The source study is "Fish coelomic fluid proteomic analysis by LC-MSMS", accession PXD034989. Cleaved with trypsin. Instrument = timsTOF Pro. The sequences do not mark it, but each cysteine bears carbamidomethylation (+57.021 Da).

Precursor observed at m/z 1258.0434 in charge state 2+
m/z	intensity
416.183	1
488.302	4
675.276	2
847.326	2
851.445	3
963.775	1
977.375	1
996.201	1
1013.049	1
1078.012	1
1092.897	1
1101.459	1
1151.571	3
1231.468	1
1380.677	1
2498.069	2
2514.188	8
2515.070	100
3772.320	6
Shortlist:
  VSETEEGDECLDWNSEFLLDK: 90%
Modified residues: only the fixed ones | Matched intensity: 82% | Bond coverage: 5 of 20 | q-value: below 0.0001 | Stretches of unproven order: V1-E6, G7-D8, E9-D12, W13-N14, S15-F17, L18-K21
Marked peaks:
- 2515.070: prec
- 488.302: y4
- 1151.571: y9
- 851.445: y7
- 675.276: b6
- 847.326: b8
- 1231.468: b11-H2O